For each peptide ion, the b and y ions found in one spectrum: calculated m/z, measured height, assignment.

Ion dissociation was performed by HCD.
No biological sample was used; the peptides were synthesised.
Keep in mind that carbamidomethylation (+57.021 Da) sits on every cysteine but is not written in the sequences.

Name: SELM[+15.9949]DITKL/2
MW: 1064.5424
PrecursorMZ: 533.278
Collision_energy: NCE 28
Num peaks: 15
132.102 27 y1+
217.082 90 b2+
260.197 23 y2+
330.166 25 b3+
361.245 25 y3+
425.241 55 y7++
474.329 9 y4+
477.201 15 b4+
589.356 22 y5+
592.228 11 b5+
705.312 12 b6+
736.391 59 y6+
806.360 20 b7+
849.475 100 y7+
934.455 13 b8+

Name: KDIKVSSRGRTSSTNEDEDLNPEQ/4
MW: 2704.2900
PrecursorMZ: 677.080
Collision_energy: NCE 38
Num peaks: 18
147.076 98 y1+
244.129 20 b2+
276.119 8 y2+
357.213 7 b3+
373.172 69 y3+
485.308 2 b4+
582.975 7 b16+++
621.317 25 b17+++
664.331 11 b18+++
702.673 62 b19+++
778.382 6 b21+++
809.437 4 b15++
873.958 9 b16++
931.472 33 b17++
995.993 9 b18++
1053.506 100 b19++
1110.049 8 b20++
1167.070 13 b21++

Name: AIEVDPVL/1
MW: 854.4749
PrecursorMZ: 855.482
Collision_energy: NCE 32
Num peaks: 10
185.128 64 b2+
231.170 14 y2+
314.171 70 b3+
328.223 100 y3+
413.239 10 b4+
443.250 22 y4+
528.266 12 b5+
542.318 1 y5+
625.319 6 b6+
724.388 6 b7+